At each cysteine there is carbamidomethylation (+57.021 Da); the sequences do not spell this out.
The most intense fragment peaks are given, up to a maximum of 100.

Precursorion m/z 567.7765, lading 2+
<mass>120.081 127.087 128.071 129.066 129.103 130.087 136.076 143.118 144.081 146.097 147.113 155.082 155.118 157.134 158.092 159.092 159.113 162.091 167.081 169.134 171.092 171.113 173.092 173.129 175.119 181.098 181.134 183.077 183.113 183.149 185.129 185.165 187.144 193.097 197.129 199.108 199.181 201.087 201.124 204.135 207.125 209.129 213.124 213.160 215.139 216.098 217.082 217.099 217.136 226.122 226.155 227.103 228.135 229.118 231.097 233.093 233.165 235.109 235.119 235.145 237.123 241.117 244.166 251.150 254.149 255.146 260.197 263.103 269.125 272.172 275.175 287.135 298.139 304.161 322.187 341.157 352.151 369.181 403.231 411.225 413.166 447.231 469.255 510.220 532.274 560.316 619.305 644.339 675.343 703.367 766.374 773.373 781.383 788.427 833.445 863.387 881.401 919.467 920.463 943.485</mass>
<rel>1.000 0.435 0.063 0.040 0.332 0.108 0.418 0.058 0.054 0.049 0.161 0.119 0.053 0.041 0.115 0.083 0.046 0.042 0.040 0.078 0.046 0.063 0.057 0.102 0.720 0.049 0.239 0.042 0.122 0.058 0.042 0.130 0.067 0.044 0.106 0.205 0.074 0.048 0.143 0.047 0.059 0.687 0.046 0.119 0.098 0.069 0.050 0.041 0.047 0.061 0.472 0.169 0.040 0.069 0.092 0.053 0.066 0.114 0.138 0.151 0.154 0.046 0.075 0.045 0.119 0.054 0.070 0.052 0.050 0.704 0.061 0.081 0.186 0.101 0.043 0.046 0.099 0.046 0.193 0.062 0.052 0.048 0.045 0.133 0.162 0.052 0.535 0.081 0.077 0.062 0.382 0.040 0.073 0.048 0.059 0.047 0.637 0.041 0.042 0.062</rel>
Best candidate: [Delta:H(2)C(2)]-QVDFSEVER 80%
Precursor neutral mass: 1133.538 Da
Fragment ions: {"y1 +R": 175.12, "y2 +E": 304.16, "y3 +V": 403.23, "y4 +E": 532.27, "y5 +S": 619.31, "y6 +F": 766.37, "y7 +D": 881.40, "b1 +[Delta:H(2)C(2)]-Q": 155.08, "b2 +V": 254.15, "b3 +D": 369.18, "y1-NH3": 158.09, "y2-NH3": 287.14, "y7-H2O": 863.39, "b2-NH3": 237.12, "b3-NH3": 352.15, "a1": 127.09, "a2": 226.16, "int EV-CO": 201.12, "int SE": 217.08, "int FS-H2O": 217.10, "int EV": 229.12, "int FS": 235.11, "int DF": 263.10, "Imm-F": 120.08}

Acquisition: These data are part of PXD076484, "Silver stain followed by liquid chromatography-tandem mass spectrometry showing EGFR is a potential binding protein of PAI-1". The sample was taken from Homo sapiens. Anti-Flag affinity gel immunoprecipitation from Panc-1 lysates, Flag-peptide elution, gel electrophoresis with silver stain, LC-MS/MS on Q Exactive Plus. Recorded for this sample: strain: Panc-1; material: pancreatic ductal adenocarcinoma cells; treatment: pull-down with bait Flag-PAI-1; extract: anti-Flag immunoprecipitate. Proteolysis was carried out with trypsin. Run on Q Exactive Plus, fragmented with HCD.